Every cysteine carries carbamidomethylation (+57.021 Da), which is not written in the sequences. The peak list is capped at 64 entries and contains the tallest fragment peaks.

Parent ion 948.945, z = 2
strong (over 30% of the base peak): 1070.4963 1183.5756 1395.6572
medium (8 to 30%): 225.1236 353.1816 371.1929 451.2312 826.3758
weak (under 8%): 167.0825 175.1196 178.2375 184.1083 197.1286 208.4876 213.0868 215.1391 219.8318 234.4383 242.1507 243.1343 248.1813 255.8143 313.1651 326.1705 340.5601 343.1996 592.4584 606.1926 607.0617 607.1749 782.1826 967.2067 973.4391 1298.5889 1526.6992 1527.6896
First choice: ELQMPDLPFPYDFER (confident, 99%)
Mods: none; Chemical formula: C88H125N19O26S; Calculated monoisotopic mass: 1895.8764 Da; Intensity explained: 90%; Backbone bonds with an ion: 9 of 14; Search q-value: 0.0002; Measured neutral mass: 1895.875 Da
Identified fragments: 175.1196 -> y1, 213.0868 -> internal PD, 215.1391 -> a2, 225.1236 -> b2-H2O, 242.1507 -> internal LQ, 243.1343 -> b2, 326.1705 -> internal PDL, 343.1996 -> a3, 353.1816 -> b3-H2O, 371.1929 -> b3, 451.2312 -> y3, 826.3758 -> y6, 973.4391 -> y7, 1070.4963 -> y8, 1183.5756 -> y9, 1395.6572 -> y11, 1526.6992 -> y12, 1527.6896 -> y12 iso1

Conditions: Organisms in this study: Spodoptera frugiperda and Trichoplusia ni. Sample conditions: strain: High Five; material: cells; extract: tryptic peptides, high pH reversed-phase prefractionated; method: MaxQuant Andromeda peak list, HCD FTMS. Proteins were cut into peptides with trypsin. Processing: isotope clusters collapsed and converted to charge 1; other peaks left as measured.